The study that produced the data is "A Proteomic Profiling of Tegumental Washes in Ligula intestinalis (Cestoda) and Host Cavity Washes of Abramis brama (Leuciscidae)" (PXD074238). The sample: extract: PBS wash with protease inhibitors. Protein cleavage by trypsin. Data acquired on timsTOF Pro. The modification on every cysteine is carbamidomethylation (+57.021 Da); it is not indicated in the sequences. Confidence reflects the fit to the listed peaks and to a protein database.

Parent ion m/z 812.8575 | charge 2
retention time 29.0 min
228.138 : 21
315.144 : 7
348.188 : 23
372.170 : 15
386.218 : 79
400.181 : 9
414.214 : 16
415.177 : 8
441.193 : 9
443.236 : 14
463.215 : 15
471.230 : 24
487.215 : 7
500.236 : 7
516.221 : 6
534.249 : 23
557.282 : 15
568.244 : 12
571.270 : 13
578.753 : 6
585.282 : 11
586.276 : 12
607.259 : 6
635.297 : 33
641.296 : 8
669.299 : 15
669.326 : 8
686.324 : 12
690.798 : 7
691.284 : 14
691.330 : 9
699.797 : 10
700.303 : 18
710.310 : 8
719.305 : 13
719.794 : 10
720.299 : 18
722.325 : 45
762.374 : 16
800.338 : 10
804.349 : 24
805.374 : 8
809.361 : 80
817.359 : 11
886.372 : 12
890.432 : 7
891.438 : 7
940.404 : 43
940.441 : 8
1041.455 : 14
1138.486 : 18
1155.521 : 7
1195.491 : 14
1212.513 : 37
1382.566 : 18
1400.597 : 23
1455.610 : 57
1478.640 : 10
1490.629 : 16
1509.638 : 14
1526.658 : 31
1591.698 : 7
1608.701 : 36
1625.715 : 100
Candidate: none found
Neutral mass: 1623.700 Da